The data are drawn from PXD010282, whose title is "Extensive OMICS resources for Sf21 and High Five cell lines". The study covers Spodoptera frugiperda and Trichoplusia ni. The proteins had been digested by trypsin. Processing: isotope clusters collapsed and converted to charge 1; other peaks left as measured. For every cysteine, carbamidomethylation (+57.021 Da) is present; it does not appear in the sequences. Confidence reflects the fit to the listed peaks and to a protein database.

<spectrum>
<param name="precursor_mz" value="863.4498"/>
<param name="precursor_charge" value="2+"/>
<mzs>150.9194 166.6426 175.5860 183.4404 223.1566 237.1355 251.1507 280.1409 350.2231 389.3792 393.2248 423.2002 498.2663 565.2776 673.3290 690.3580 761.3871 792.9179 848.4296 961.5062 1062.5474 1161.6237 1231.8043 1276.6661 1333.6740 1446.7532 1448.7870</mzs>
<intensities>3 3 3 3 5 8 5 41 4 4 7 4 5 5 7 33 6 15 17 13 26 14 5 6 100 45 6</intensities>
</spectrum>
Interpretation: (carb)-VHLGDVTLSAPPAYSR
P(correct): 85%
Next best: none in contention
Monoisotopic mass: 1724.8846 Da; Share of listed intensity explained: 85%; Bond coverage: 9 of 15; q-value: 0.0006; Observed mass: 1724.885 Da
Annotation: 223.1566 = internal-HL-CO; 251.1507 = internal-HL; 280.1409 = b2; 393.2248 = b3; 423.2002 = internal-HLGD; 565.2776 = b5; 673.3290 = y6-NH3; 690.3580 = y6; 761.3871 = y7; 848.4296 = y8; 961.5062 = y9; 1062.5474 = y10; 1161.6237 = y11; 1276.6661 = y12; 1333.6740 = y13; 1446.7532 = y14